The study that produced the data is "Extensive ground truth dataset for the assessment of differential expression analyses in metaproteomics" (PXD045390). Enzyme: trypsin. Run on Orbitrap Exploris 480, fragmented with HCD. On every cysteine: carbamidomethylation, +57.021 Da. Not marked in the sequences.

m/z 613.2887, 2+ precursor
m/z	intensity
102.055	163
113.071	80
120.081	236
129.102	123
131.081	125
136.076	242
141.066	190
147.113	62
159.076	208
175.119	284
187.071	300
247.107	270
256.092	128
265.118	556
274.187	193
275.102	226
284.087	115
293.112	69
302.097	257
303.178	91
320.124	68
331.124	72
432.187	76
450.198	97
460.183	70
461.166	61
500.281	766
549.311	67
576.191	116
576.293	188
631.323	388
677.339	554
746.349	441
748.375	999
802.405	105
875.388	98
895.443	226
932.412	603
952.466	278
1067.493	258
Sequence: GTDGFATCLQR
Certainty: firm
Molecular formula: C50H80N16O18S
Calculated monoisotopic mass: 1224.5557 Da
Precursor mass error: +5.8 ppm
Matched intensity: 42%
Fragment assignments: 175.119 (y1) | 303.178 (y2) | 576.293 (y4) | 677.339 (y5) | 748.375 (y6) | 895.443 (y7) | 952.466 (y8) | 1067.493 (y9) | 159.076 (b2) | 331.124 (b4) | 141.066 (b2-H2O) | 256.092 (b3-H2O) | 460.183 (b5-H2O) | 131.081 (a2) | 320.124 (internal DGF) | 120.081 (imm F)
Further peaks fit a co-eluting peptide: EYGEDMPEVR/2 at m/z 612.76, with 274.187 (y2) | 293.112 (b2) | 500.281 (y4) | 631.323 (y5) | 746.349 (y6) | 875.388 (y7) | 932.412 (y8)